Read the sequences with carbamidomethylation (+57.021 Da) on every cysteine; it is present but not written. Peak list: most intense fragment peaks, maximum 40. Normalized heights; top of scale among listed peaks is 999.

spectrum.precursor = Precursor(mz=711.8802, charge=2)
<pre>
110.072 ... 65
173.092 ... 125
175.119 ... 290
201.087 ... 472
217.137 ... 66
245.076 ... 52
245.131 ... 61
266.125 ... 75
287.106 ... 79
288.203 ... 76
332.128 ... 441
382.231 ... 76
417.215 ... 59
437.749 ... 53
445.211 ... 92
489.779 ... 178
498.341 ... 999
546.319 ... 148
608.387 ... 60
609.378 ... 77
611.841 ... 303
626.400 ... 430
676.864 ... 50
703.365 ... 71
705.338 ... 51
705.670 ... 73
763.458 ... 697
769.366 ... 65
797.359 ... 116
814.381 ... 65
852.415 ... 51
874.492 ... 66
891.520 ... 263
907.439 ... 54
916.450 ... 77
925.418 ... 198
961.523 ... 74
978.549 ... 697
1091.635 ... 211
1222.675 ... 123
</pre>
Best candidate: AEMLSQHQPIIR - high, 99%
PTMs: none
Mass error: +0.7 ppm
Protein match: Fanconi anemia group M protein (FANCM, Q8IYD8)
Protein's organism: Homo sapiens
Observed mass: 1421.746 Da
Stretches of unproven order: A1-E2, P9-I10
Assignments: 175.119 [y1]; 288.203 [y2]; 498.341 [y4]; 626.400 [y5]; 763.458 [y6]; 382.231 [y6++]; 891.520 [y7]; 978.549 [y8]; 489.779 [y8++]; 1091.635 [y9]; 546.319 [y9++]; 1222.675 [y10]; 611.841 [y10++]; 201.087 [b2]; 332.128 [b3]; 445.211 [b4]; 797.359 [b7]; 925.418 [b8]; 609.378 [y5-NH3]; 874.492 [y7-NH3]; 437.749 [y7-NH3++]; 961.523 [y8-NH3]; 173.092 [a2]; 417.215 [a4]; 769.366 [a7]; 703.365 [precursor-NH3++]; 217.137 [int. ML-CO]; 245.131 [int. ML]; 266.125 [int. QH]; 110.072 [immonium H]

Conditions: The sample analysed here came from Homo sapiens. The fragments were produced by HCD.